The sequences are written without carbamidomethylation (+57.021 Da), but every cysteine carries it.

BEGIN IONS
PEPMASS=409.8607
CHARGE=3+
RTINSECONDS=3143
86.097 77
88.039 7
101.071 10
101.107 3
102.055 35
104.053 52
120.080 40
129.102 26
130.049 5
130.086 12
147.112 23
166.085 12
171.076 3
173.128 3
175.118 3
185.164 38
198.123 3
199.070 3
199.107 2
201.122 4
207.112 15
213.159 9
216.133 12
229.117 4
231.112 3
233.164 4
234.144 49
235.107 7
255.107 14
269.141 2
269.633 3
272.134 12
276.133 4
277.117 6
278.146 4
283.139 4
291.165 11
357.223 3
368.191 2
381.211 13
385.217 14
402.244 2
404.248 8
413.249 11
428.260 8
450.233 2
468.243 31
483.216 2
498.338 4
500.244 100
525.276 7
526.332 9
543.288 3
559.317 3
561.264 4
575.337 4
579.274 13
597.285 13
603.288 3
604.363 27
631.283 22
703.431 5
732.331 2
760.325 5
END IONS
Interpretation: DRLDMESFSK
Chance of being right: 99%
Runners-up: -
Monoisotopic mass: 1226.5601 Da | Protein: VWFD domain-containing protein (A0A671UB16) | Precursor neutral mass: 1226.560 Da | Order not fixed by the main ion series: D1-R2
Fragment ions: 500.244 is b4 | 86.097 is immonium L/I | 104.053 is immonium M | 234.144 is y2 | 120.080 is immonium F | 102.055 is immonium E | 468.243 is y4 | 129.102 is y1-H2O | 147.112 is y1 | 631.283 is b5 | 207.112 is internal-SF-CO | 255.107 is b2-NH3 | 385.217 is b3 | 579.274 is y5-H2O | 597.285 is y5 | 381.211 is y3 | 216.133 is y2-H2O | 130.086 is y1-NH3 | 272.134 is b2 | 235.107 is internal-SF | 88.039 is a1 | 760.325 is b6 | 201.122 is internal-LD-CO | 229.117 is internal-LD | 603.288 is a5 | 101.107 is immonium K | 357.223 is a3 | 450.233 is y4-H2O | 483.216 is b4-NH3 | 732.331 is a6 | 368.191 is b3-NH3

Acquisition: The sample is from Sparus aurata. Sample details: material: skin mucus; treatment: hypoxia. Digestion was done with trypsin. Instrument | Q Exactive.